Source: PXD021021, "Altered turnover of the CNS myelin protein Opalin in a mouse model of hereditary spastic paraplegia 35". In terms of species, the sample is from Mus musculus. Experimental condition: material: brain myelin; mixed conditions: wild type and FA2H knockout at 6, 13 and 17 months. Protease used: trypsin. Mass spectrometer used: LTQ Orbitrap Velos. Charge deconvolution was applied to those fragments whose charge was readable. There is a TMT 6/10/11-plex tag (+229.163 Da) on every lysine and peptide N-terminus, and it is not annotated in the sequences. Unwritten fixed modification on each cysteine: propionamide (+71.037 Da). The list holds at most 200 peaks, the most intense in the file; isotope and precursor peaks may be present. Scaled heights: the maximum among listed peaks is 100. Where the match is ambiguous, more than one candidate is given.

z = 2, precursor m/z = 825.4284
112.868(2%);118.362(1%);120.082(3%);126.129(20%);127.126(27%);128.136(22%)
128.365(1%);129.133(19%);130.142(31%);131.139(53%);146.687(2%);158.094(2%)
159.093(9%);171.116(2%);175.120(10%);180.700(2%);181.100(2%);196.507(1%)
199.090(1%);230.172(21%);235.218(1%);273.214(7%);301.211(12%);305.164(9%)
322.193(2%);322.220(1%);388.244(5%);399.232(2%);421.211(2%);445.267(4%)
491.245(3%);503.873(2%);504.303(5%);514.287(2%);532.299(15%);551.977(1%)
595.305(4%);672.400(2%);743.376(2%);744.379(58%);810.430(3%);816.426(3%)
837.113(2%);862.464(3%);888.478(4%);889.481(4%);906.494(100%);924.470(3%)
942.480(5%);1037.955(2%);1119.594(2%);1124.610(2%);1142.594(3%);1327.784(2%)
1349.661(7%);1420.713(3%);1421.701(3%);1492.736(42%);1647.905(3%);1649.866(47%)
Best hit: ASGSPDPTISWFR
Match confidence: 0.99
Close rivals: none found
Formula: C72[13C]4H113N18[15N]O22; Monoisotopic mass: 1648.8412 Da; Error: +0.6 ppm; Backbone bonds with an ion: 10 of 12; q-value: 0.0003; Protein's organism: Mus musculus
Ions assigned:
120.082 → imm F
126.129 → reporter
127.126 → reporter
128.136 → reporter
129.133 → reporter
130.142 → reporter
131.139 → reporter
158.094 → y1-NH3+
159.093 → imm W
175.120 → y1+
230.172 → cleaved tag
273.214 → a1+
301.211 → b1+
305.164 → y2-NH3+
322.193 → y2+
388.244 → b2+
445.267 → b3+
491.245 → y3-NH3+
504.303 → a4+
514.287 → b4-H2O+
532.299 → b4+
595.305 → y4+
744.379 → b6+
816.426 → precursor-H2O++
888.478 → y7-H2O+
889.481 → y7-H2O+ 13C
906.494 → y7+
924.470 → b8-H2O+
942.480 → b8+
1142.594 → b10+
1349.661 → y12+
1649.866 → precursor+